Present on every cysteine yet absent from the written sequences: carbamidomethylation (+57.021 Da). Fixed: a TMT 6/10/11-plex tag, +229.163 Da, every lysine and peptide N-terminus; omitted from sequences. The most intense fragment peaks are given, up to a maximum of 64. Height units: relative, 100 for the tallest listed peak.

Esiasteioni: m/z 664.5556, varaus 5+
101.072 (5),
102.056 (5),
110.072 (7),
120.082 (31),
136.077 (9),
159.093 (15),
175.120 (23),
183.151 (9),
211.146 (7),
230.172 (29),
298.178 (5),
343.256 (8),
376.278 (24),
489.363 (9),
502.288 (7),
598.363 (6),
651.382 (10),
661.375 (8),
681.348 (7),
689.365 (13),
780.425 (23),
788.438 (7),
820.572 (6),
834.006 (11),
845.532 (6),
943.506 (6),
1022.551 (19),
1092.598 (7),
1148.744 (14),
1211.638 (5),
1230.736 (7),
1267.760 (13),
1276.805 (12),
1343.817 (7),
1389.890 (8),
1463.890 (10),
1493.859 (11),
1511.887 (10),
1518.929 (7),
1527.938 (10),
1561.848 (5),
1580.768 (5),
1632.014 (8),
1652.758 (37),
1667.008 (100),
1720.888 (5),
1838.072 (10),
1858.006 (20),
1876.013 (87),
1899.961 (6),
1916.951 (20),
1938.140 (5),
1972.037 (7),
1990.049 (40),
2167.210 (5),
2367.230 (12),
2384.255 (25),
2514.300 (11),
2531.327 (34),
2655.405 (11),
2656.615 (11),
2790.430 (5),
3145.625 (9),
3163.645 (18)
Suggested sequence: LWCVFGCGGDRDPIKRPLMGAVAER (0.90)
Modified residues: only the fixed ones | Calculated mass: 3317.7353 Da | Matched intensity: 42% | Bonds covered: 10 of 24 | Protein match: UDP-N-acetylmuramoyl-L-alanyl-D-glutamate--2,6-diaminopimelate ligase (murE, Q0K6L9) | Stretches of unproven order: G6-C7, G8-D10, R11-D12, P13-R16, P17-E24
Peaks accounted for:
101.072 (5) none,
102.056 (5) imm E,
110.072 (7) none,
120.082 (31) imm F,
136.077 (9) none,
159.093 (15) imm W,
175.120 (23) y1,
183.151 (9) none,
211.146 (7) none,
230.172 (29) intact tag,
298.178 (5) none,
343.256 (8) b1,
376.278 (24) none,
489.363 (9) none,
502.288 (7) none,
598.363 (6) none,
651.382 (10) none,
661.375 (8) a3,
681.348 (7) none,
689.365 (13) b3,
780.425 (23) none,
788.438 (7) b4,
820.572 (6) none,
834.006 (11) y13^2,
845.532 (6) none,
943.506 (6) y9,
1022.551 (19) none,
1092.598 (7) none,
1148.744 (14) none,
1211.638 (5) none,
1230.736 (7) none,
1267.760 (13) none,
1276.805 (12) none,
1343.817 (7) none,
1389.890 (8) none,
1463.890 (10) none,
1493.859 (11) none,
1511.887 (10) none,
1518.929 (7) none,
1527.938 (10) none,
1561.848 (5) none,
1580.768 (5) none,
1632.014 (8) none,
1652.758 (37) b12,
1667.008 (100) y13,
1720.888 (5) none,
1838.072 (10) none,
1858.006 (20) none,
1876.013 (87) none,
1899.961 (6) none,
1916.951 (20) none,
1938.140 (5) y15,
1972.037 (7) none,
1990.049 (40) none,
2167.210 (5) y18,
2367.230 (12) y20-NH3,
2384.255 (25) y20,
2514.300 (11) y21-NH3,
2531.327 (34) y21,
2655.405 (11) none,
2656.615 (11) none,
2790.430 (5) y23,
3145.625 (9) none,
3163.645 (18) none

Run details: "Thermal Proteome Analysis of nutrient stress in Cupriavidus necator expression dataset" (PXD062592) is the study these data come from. Organism: Cupriavidus necator H16. Recorded for this sample: strain: H16; material: cells. The enzyme used for digestion was trypsin. Instrument = Q Exactive. The software merged each recognised isotope cluster into one peak at charge 1.